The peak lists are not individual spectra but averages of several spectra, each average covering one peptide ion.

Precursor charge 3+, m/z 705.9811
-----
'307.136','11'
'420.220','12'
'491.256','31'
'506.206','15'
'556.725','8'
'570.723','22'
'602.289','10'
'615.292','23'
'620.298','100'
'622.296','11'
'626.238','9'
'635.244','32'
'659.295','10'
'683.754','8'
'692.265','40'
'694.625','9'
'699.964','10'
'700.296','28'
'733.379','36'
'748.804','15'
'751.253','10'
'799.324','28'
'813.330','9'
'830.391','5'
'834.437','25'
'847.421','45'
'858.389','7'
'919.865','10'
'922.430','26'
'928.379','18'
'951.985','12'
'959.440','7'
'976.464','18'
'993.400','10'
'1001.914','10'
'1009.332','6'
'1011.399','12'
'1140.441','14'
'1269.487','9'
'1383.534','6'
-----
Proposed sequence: LFGNHDDPDEENIEALC(cam)K (confidence 99%)
Modified residues: carbamidomethylation on C17
Ions assigned:
620.298: y5
847.421: y7
692.265: b12++
733.379: y6
635.244: b11++
491.256: y4
799.324: b7
700.296: p-NH3+++
570.723: b10++
976.464: y8
928.379: y16++
748.804: b13++
506.206: b9++
1140.441: b10
1011.399: b9
420.220: y3
307.136: y2
919.865: y16-NH3++
1001.914: y17++
659.295: y11++
602.289: y5-H2O
993.400: b9-H2O
699.964: p-H2O+++
1269.487: b11
626.238: b11-H2O++
813.330: b14++
683.754: b12-NH3++
959.440: y8-NH3
1383.534: b12
830.391: y7-NH3

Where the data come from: The sample derives from Zea mays. MS2 fragmentation method: CID.